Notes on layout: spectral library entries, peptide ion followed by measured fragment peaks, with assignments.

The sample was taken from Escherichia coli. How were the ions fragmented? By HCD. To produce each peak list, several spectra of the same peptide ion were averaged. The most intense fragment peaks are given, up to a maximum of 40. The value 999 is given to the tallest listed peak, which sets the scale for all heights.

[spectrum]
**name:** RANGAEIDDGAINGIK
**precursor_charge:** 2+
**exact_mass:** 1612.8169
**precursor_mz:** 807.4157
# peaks
#1 Mz 129.102 Int 547 = y(1)-H2O+
#2 Mz 130.087 Int 289 = y(1)-NH3+
#3 Mz 147.113 Int 256 = y(1)+
#4 Mz 172.071 Int 196 = internal NG
#5 Mz 216.113 Int 374
#6 Mz 216.162 Int 694
#7 Mz 303.972 Int 315
#8 Mz 414.234 Int 220 = y(4)-NH3+
#9 Mz 431.260 Int 340 = y(4)+
#10 Mz 500.236 Int 244 = b(10)++
#11 Mz 599.289 Int 192 = b(6)+
#12 Mz 677.811 Int 364 = b(14)++
#13 Mz 712.344 Int 320
#14 Mz 799.394 Int 404 = a(8)+
#15 Mz 827.391 Int 389 = b(8)+
#16 Mz 942.425 Int 485 = b(9)+
#17 Mz 943.409 Int 309
#18 Mz 1070.499 Int 999 = b(11)+
#19 Mz 1155.561 Int 483 = a(12)+
#20 Mz 1183.573 Int 210 = b(12)+
#21 Mz 1354.583 Int 481 = b(14)+
#22 Mz 1355.611 Int 222
#23 Mz 1439.747 Int 275 = y(15)-H2O+
Estimated probability: 99%